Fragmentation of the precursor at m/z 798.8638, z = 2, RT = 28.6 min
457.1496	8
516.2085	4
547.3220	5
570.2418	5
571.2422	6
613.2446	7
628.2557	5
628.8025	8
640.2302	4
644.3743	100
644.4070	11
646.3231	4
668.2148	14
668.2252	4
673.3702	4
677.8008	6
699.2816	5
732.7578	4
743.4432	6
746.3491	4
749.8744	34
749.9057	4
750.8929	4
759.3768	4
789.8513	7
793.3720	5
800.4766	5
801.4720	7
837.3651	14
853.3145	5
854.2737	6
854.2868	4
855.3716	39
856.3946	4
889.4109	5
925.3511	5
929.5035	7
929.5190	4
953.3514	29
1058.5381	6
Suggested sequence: LES(+79.97)EEEGVPSTAIR
Est. probability: 99%
Molecular formula: C63H106N17O29P; Precursor error: +3.2 ppm; Matched intensity: 69%; Protein: Cyclin-dependent kinase 1 (CDK1, P06493); Neutral mass: 1595.713 Da; Order not fixed by the main ion series: L1-E2, S3-E4, S10-R14
Fragment matches: 547.3220 [y_5] | 570.2418 [b_5-H3PO4] | 628.8025 [y_12-H3PO4++] | 644.3743 [y_6] | 668.2148 [b_5] | 677.8008 [y_12++] | 699.2816 [b_6-H3PO4] | 743.4432 [y_7] | 749.8744 [p-H3PO4++] | 789.8513 [p-H2O++] | 800.4766 [y_8] | 854.2868 [b_7] | 855.3716 [b_8-H3PO4] | 925.3511 [a_8] | 929.5035 [y_9] | 953.3514 [b_8] | 1058.5381 [y_10]

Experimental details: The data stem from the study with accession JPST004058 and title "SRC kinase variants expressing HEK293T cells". This sample is of Homo sapiens origin. Lysate digested with EasyPep Mini kit; phosphopeptides enriched with High-Select TiO2 kit; LC-MS/MS. Experimental condition: strain: HEK293T; material: cell lysate; extract: TiO2 phosphopeptide enrichment. Digested with trypsin.